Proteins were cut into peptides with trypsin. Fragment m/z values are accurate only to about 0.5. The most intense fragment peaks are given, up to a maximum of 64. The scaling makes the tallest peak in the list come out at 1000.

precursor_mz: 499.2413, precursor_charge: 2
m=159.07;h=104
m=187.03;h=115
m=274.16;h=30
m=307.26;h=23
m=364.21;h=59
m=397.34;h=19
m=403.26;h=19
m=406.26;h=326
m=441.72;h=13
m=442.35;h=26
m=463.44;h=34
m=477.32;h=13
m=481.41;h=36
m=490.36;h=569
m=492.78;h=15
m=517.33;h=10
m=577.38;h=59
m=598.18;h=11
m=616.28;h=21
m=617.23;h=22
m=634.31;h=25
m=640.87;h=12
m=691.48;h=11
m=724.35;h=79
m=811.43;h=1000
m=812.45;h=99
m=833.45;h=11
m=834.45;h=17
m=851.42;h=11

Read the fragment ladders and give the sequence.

With m/z 499.2413 and charge 2+, the precursor has a neutral mass of 996.468 Da.

In the y series, reading runs from the C-terminus and begins at water plus a proton (19.018):
y2 307.26: +288.24 = a gap that fits C(+57.02) + K/Q (order open)
y3 364.21: +56.95 = G
y4 463.44: +99.23 = V
y5 577.38: +113.94 = N
y6 724.35: +146.97 = F
y7 811.43: +87.08 = S
How far from the last y ion to MH+? 186.05 = a gap that fits W, or A + D, or E + G, or S + V (order open)

b ladder, starting at 1.007 for a proton, read from the N-terminus:
b(n) 187.03: +186.02 = a gap that fits W, or A + D, or E + G, or S + V (order open)
b(n) 274.16: +87.13 = S
b(n) 634.31: +360.15 = a stretch that the mass alone does not identify
b(n) 851.42: +217.11 = a gap that fits C(+57.02) + G (order open)
What remains between the final b ion and the whole peptide (MH+, less water)? 128.04 = K/Q

From b 851.42, y 307.26 and the neutral mass: 160.20 = C(+57.02)

These singly charged ions give only part of the sequence: <186.02>SFNVGC(+57.02)(K/Q).

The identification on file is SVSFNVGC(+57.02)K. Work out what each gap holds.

186.02: SV, 186.100 by calculation
Total: 996.470 Da calculated, 996.468 Da from the precursor.

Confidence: 99%
Interpreted peaks:
m/z 811.43: y7+
m/z 490.36: prec-H2O++
m/z 406.26: y7++
m/z 187.03: b2+
m/z 159.07: a2+
m/z 812.45: y7+ isotope
m/z 724.35: y6+
m/z 577.38: y5+
m/z 364.21: y3+
m/z 463.44: y4+
m/z 274.16: b3+
m/z 634.31: b6+
m/z 307.26: y2+
m/z 617.23: b6-NH3+
m/z 616.28: b6-H2O+
m/z 851.42: b8+